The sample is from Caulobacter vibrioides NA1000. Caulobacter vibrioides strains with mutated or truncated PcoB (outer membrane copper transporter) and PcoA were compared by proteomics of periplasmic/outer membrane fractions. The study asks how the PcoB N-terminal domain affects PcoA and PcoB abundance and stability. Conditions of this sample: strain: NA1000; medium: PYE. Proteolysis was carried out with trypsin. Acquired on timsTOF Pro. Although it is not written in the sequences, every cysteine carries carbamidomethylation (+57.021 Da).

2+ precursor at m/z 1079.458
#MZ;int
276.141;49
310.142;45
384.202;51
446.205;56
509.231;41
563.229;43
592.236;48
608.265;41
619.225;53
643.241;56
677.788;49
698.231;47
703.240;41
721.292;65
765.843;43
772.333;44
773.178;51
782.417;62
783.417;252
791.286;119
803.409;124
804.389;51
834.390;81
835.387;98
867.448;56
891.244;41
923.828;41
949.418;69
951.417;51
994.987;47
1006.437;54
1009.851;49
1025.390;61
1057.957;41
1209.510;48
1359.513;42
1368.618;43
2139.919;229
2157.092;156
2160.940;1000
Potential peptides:
1. SPEETSCYAALDLGTNNCR [90%]
Elemental formula: C86H136N26O35S2 | Calculated monoisotopic mass: 2156.9103 Da | Share of listed intensity explained: 10% | From protein: Exopolyphosphatase GppA (CCNA_01686, A0A0H3C8J7) | Species: Caulobacter vibrioides | Observed mass: 2156.901 Da
Ions assigned:
| m/z | ion |
|---|---|
| 791.286 | b7 |
| 834.390 | y7 |
| 949.418 | y8 |
| 1025.390 | b9 |
| 1209.510 | b11 |